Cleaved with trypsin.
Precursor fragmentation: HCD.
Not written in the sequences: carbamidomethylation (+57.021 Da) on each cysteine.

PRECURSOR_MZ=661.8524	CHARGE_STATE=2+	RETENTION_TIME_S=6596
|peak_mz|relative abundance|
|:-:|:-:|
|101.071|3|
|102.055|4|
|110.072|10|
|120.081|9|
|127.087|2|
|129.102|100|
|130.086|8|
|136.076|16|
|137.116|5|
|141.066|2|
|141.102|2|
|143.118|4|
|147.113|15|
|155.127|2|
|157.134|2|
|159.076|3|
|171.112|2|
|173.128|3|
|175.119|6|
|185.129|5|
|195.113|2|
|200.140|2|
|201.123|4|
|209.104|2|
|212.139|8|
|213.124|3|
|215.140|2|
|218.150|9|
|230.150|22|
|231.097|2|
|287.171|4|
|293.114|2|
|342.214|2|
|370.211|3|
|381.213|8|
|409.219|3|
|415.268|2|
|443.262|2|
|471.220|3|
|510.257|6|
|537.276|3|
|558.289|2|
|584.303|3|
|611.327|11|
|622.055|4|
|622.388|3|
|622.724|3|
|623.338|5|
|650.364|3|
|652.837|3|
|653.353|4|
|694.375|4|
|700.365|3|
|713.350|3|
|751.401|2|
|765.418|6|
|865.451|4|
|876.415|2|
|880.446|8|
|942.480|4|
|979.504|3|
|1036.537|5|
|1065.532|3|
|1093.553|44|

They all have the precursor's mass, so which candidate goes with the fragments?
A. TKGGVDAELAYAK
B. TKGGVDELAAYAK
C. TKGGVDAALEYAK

Best fit: C

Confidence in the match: firm
Labelled peaks:
mz,ion
129.102,y1-H2O
1093.553,y11
230.150,b2
136.076,immonium Y
147.113,y1
611.327,y12^2+
218.150,y2
130.086,y1-NH3
381.213,y3
212.139,b2-H2O
880.446,y8
510.257,y4
765.418,y7
185.129,internal-AL
623.338,y5
1036.537,y10
942.480,b10
102.055,immonium E
287.171,b3
694.375,y6
201.123,y2-NH3
700.365,b8
213.124,b2-NH3
979.504,y9
443.262,b5
558.289,b6
415.268,a5
157.134,internal-AL-CO
200.140,y2-H2O
293.114,internal-EY
342.214,internal-KGGV